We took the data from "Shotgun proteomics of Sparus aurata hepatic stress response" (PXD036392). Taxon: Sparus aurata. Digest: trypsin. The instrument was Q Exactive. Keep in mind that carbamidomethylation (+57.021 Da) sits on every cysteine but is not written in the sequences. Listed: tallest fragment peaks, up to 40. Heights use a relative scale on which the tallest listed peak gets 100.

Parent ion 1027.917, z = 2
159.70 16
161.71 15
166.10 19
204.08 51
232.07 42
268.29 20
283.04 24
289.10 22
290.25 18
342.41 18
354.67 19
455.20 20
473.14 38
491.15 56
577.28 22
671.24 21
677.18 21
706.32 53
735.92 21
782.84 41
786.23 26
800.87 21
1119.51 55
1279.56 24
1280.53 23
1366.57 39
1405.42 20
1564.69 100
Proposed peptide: CAGSDPTSCGQEVEEAETK
ID confidence: 0.90
Modified residues: only the fixed ones
Formula: C79H127N23O37S2
Explained intensity: 62%
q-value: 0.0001
Species: Sparus aurata
Fragment assignments: a2 (204.08); b2 (232.07); b3 (289.10); b5-H2O (473.14); b5 (491.15); y5 (577.28); b7-H2O (671.24); y6 (706.32); y14++ (782.84); y10 (1119.51); y12 (1366.57); y14 (1564.69)